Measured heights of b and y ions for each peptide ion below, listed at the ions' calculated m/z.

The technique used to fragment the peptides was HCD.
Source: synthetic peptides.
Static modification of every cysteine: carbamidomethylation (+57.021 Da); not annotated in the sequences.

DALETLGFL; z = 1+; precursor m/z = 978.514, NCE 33
x=132.1019 y=3 = y1
x=187.0713 y=42 = b2
x=279.1703 y=23 = y2
x=300.1554 y=100 = b3
x=336.1918 y=7 = y3
x=429.1980 y=34 = b4
x=530.2457 y=34 = b5
x=643.3297 y=7 = b6
x=700.3512 y=12 = b7

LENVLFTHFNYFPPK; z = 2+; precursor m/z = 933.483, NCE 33
x=147.1128 y=5 = y1
x=243.1339 y=20 = b2
x=244.1656 y=31 = y2
x=341.2183 y=100 = y3
x=357.1768 y=37 = b3
x=456.2453 y=15 = b4
x=488.2867 y=6 = y4
x=525.2638 y=1 = y8 2+
x=569.3293 y=4 = b5
x=575.7877 y=1 = y9 2+
x=608.3115 y=1 = b10 2+
x=649.3218 y=1 = y10 2+
x=651.3501 y=1 = y5
x=689.8431 y=1 = b11 2+
x=705.8639 y=3 = y11 2+
x=716.3978 y=1 = b6
x=755.3981 y=1 = y12 2+
x=765.3930 y=4 = y6
x=812.4196 y=3 = y13 2+
x=817.4454 y=1 = b7
x=860.4301 y=1 = b14 2+
x=912.4614 y=6 = y7
x=954.5043 y=3 = b8
x=1049.5204 y=6 = y8
x=1101.5728 y=3 = b9
x=1150.5680 y=10 = y9
x=1215.6157 y=5 = b10
x=1297.6365 y=10 = y10
x=1378.6790 y=8 = b11
x=1410.7205 y=8 = y11
x=1525.7474 y=8 = b12
x=1623.8318 y=1 = y13

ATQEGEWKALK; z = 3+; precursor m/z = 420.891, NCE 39
x=147.1128 y=100 = y1
x=173.0921 y=27 = b2
x=230.1681 y=2 = y4 2+
x=260.1969 y=43 = y2
x=301.1506 y=2 = b3
x=323.2078 y=10 = y5 2+
x=331.2340 y=69 = y3
x=416.2398 y=10 = y7 2+
x=459.3289 y=47 = y4
x=501.2380 y=6 = b9 2+
x=645.4083 y=35 = y5
x=774.4509 y=4 = y6
x=831.4723 y=23 = y7
x=960.5149 y=10 = y8

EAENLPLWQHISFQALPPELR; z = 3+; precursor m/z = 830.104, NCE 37
x=175.1190 y=26 = y1
x=201.0870 y=20 = b2
x=288.2030 y=16 = y2
x=306.1792 y=5 = y5 2+
x=330.1296 y=10 = b3
x=444.1725 y=5 = b4
x=514.2984 y=16 = y4
x=611.3511 y=100 = y5
x=724.4352 y=12 = y6
x=795.4723 y=16 = y7
x=923.5309 y=12 = y8
x=1070.5994 y=11 = y9
x=1157.6313 y=34 = y10
x=1270.7155 y=21 = y11
x=1407.7743 y=16 = y12
x=1535.8329 y=6 = y13

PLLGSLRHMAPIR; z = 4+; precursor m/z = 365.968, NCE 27
x=175.1190 y=19 = y1
x=193.1315 y=19 = y3 2+
x=211.1441 y=19 = b2
x=228.6501 y=1 = y4 2+
x=288.2030 y=10 = y2
x=292.1801 y=7 = b8 3+
x=294.1693 y=1 = y7 3+
x=294.1703 y=1 = y5 2+
x=324.2282 y=3 = b3
x=335.8603 y=4 = b9 3+
x=359.5393 y=4 = b10 3+
x=362.6998 y=1 = y6 2+
x=369.2371 y=7 = b7 2+
x=379.8818 y=2 = y10 3+
x=385.2558 y=100 = y3
x=417.5765 y=9 = y11 3+
x=437.7665 y=83 = b8 2+
x=440.7503 y=2 = y7 2+
x=455.2712 y=3 = y12 3+
x=456.2929 y=15 = y4
x=468.2816 y=1 = b5
x=497.2924 y=2 = y8 2+
x=503.2867 y=8 = b9 2+
x=538.8053 y=3 = b10 2+
x=540.8084 y=6 = y9 2+
x=569.3191 y=71 = y10 2+
x=587.3317 y=5 = b11 2+
x=587.3334 y=5 = y5
x=625.8611 y=20 = y11 2+
x=724.3923 y=1 = y6
x=737.4669 y=11 = b7
x=874.5258 y=7 = b8

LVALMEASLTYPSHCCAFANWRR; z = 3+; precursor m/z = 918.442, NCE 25
x=175.1190 y=11 = y1
x=213.1598 y=21 = b2
x=284.1969 y=50 = b3
x=397.2809 y=26 = b4
x=528.3214 y=9 = b5
x=657.3640 y=11 = b6
x=781.3486 y=35 = y12 2+
x=815.4332 y=10 = b8
x=862.8802 y=40 = y13 2+
x=913.4041 y=71 = y14 2+
x=969.9462 y=41 = y15 2+
x=1013.4622 y=79 = y16 2+
x=1048.9807 y=71 = y17 2+
x=1113.5021 y=98 = y18 2+
x=1179.0222 y=100 = y19 2+
x=1235.5643 y=33 = y20 2+
x=1271.0829 y=54 = y21 2+

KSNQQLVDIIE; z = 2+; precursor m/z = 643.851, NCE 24
x=148.0604 y=22 = y1
x=261.1445 y=60 = y2
x=350.1928 y=3 = b6 2+
x=374.2286 y=3 = y3
x=399.7271 y=8 = b7 2+
x=457.2405 y=45 = b8 2+
x=458.2358 y=3 = b4
x=489.2555 y=6 = y4
x=513.7825 y=45 = b9 2+
x=570.3246 y=14 = b10 2+
x=586.2944 y=4 = b5
x=588.3239 y=2 = y5
x=699.3784 y=11 = b6
x=701.4080 y=1 = y6
x=798.4468 y=23 = b7
x=829.4666 y=1 = y7
x=913.4738 y=61 = b8
x=1026.5579 y=100 = b9
x=1139.6418 y=15 = b10